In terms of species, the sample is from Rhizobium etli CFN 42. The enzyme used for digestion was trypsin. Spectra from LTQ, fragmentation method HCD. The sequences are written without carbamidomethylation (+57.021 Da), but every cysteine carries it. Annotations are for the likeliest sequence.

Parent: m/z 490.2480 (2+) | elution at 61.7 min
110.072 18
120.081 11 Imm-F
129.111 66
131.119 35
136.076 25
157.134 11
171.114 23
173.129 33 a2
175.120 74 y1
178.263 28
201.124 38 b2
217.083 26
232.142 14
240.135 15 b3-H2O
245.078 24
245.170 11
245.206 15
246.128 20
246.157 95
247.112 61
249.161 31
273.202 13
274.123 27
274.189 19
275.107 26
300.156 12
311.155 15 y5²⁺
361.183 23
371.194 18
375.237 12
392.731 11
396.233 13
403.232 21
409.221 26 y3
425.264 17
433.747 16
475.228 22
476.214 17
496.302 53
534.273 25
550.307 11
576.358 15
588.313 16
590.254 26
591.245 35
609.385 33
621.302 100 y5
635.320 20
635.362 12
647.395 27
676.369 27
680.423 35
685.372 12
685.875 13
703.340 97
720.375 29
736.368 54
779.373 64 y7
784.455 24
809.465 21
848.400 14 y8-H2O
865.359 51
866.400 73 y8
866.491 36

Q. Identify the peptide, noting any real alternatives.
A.
  LSGTPDFSR: confident, 98%
Apparently also in the isolation window: LCIDNDAR (2+), giving 246.157 (y2), 274.123 (b2), 361.183 (y3), 475.228 (y4), 590.254 (y5), 703.340 (y6)